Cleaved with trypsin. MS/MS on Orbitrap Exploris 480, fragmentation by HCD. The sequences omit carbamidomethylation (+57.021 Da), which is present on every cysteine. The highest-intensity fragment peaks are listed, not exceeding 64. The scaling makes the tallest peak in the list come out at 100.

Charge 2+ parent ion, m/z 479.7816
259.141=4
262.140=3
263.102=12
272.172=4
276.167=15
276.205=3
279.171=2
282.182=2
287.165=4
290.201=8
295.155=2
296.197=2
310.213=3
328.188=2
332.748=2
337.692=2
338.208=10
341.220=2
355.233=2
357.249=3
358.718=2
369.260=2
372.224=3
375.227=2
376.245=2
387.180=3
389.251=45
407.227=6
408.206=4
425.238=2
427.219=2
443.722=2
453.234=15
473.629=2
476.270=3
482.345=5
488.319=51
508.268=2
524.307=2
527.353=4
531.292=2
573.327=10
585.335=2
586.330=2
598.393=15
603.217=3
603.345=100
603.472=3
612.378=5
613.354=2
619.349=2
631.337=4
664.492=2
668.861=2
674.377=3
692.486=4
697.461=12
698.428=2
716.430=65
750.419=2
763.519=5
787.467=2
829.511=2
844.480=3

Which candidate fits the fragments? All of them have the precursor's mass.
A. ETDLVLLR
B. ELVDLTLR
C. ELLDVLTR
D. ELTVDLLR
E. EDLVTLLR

C

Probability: 0.99
Peak assignments: 259.141 (y2-NH3), 276.167 (y2), 328.188 (int. LDV), 338.208 (b3-H2O), 358.718 (y6²⁺), 372.224 (y3-NH3), 389.251 (y3), 453.234 (b4-H2O), 488.319 (y4), 585.335 (y5-H2O), 603.345 (y5), 716.430 (y6), 829.511 (y7)